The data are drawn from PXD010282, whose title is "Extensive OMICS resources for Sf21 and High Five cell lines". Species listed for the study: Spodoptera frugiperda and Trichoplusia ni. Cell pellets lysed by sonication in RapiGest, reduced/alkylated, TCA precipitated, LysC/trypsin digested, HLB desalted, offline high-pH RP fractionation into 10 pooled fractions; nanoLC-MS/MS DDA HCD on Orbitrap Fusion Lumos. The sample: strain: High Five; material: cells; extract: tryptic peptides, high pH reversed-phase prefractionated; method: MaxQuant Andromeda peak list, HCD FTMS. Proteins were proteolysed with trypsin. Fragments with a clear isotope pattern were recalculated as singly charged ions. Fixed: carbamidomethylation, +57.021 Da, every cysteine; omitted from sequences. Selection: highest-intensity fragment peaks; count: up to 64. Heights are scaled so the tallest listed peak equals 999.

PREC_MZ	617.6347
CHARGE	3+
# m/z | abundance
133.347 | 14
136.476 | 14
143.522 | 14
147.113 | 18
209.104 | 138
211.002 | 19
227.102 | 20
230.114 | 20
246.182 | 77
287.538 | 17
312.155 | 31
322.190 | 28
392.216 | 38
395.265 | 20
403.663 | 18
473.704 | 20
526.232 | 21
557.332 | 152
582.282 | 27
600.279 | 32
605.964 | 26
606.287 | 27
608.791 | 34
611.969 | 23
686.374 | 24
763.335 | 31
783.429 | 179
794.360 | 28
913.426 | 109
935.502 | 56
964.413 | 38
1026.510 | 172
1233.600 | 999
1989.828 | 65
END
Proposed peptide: QTSGPHTASNSPEPVDVK
Assignment confidence: good
Mass error: +0.9 ppm; Matched intensity: 27%; Backbone bonds with an ion: 6 of 17; From protein: Formin-binding protein 4-like (LOC113505807, A0A7E5WWB1); Location: 711-728; Taxon: Trichoplusia ni; Observed mass: 1849.882 Da; Residues the ladder does not order: Q1-T2, S3-S11, P14-D16
Fragment ions: 147.113 y1 | 230.114 b2 | 246.182 y2 | 312.155 internal PVD | 392.216 y7++ | 526.232 b11-NH3++ | 557.332 y5 | 611.969 prec-NH3+++ | 686.374 y6 | 763.335 b8-NH3 | 783.429 y7 | 794.360 b16-H2O++ | 964.413 b10-NH3